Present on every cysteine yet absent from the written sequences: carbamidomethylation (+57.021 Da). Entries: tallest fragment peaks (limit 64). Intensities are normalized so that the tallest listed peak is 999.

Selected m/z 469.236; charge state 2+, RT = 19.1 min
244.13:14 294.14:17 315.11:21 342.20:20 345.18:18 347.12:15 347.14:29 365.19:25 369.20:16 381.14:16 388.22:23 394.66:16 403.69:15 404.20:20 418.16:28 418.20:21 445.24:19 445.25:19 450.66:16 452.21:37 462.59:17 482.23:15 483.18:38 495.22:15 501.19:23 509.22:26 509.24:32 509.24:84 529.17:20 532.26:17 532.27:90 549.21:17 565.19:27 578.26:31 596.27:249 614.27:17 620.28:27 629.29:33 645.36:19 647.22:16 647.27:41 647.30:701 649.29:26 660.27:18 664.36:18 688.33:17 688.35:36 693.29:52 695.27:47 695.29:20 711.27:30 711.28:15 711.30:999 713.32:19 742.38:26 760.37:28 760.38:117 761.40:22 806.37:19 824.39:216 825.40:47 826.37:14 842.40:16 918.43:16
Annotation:
mz,ion
294.14,y2
365.19,y3
452.21,y4
509.24,y5
596.27,y6
711.30,y7
824.39,y8
342.20,b3
388.22,y4-CH4SO
445.24,y5-CH4SO
532.27,y6-CH4SO
578.26,y6-H2O
647.30,y7-CH4SO
693.29,y7-H2O
347.14,y7-H2O^2
760.38,y8-CH4SO
806.37,y8-H2O
403.69,y8-H2O^2
Likeliest peptide: LLDSGSAM(ox)K
Conf.: near certain
Modifications: oxidation on M8; Backbone bonds with an ion: 7 of 8; From protein: T9SS C-terminal target domain-containing protein (D1632_16740, A0A3M7L8S5); Residues: 182-190; Organism: Chryseobacterium nematophagum; Stretches of unproven order: M8-K9

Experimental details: Species: Chryseobacterium nematophagum. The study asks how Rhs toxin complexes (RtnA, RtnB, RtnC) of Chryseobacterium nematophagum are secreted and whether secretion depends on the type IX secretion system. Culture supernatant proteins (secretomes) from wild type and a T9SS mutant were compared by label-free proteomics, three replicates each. The sample: material: culture supernatant (secreted proteins); genotype: wild type; time: overnight culture; extract: TCA precipitation. Protease used: trypsin. Instrument used: timsTOF HT.